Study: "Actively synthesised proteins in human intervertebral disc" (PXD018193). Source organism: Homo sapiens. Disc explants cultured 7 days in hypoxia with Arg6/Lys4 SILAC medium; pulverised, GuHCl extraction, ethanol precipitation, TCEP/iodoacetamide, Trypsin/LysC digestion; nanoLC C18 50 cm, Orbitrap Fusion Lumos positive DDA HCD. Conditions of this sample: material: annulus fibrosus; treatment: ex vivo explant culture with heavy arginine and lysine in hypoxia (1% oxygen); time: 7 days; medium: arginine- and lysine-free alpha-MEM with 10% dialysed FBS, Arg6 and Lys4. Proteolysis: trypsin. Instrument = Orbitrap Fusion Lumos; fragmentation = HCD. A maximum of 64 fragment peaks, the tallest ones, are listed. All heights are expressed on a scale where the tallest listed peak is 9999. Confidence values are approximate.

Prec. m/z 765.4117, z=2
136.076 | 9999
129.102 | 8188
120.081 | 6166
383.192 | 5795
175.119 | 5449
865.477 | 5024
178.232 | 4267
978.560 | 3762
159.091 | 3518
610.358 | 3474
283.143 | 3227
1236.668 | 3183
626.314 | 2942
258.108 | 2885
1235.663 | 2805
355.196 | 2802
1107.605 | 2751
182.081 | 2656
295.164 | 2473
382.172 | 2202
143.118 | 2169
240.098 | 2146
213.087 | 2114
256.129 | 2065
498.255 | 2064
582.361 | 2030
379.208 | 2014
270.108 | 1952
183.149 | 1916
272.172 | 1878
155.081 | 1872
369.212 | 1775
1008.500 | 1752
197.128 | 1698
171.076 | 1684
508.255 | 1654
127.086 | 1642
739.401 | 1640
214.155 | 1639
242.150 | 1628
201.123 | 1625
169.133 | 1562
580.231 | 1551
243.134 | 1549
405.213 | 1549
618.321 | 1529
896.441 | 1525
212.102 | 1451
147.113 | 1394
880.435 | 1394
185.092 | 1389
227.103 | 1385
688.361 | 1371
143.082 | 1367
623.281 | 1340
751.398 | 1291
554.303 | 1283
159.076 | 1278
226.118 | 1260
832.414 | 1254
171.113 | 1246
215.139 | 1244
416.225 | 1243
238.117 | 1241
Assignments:
136.076	immonium Y
182.081	y1
238.117	internal-PSA-H2O
256.129	internal-PSA
270.108	internal-PDG
295.164	y2
355.196	internal-GLPS
369.212	internal-LPSA
383.192	internal-PDGL
405.213	y3-H2O
498.255	internal-PSALE
554.303	b11++
582.361	a6
610.358	b6
626.314	internal-PSALEQ
865.477	b9
978.560	b10
1107.605	b11
1235.663	b12
1236.668	b12 isotope
Top candidate: KVPDGLPSALEQLY (prob. 85%); else something else (prob. 15%)
PTMs: none
Formula: C70H112N16O22
Mass error: -3.2 ppm
Explained intensity: 40%
Bonds covered: 6 of 13
Residues whose order the peaks leave open: K1-L6, P7-A9